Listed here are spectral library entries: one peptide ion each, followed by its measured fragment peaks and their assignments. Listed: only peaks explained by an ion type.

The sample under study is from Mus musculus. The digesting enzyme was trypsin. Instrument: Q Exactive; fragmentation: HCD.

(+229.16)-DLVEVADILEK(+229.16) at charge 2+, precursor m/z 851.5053
102.055	66	imm(E)
230.170	999	intact tag
345.197	441	b1
376.275	403	y1
430.286	129	a2
458.280	328	b2
505.318	167	y2
529.355	62	a3
557.349	233	b3
618.402	134	y3
658.397	51	a4
686.391	371	b4
731.485	189	y4
785.458	176	b5
846.512	92	y5
856.496	77	b6
917.549	142	y6
971.524	354	b7
1016.618	73	y7
1084.607	93	b8
1145.660	99	y8
1197.693	46	b9
1244.730	52	y9
Match probability: 99%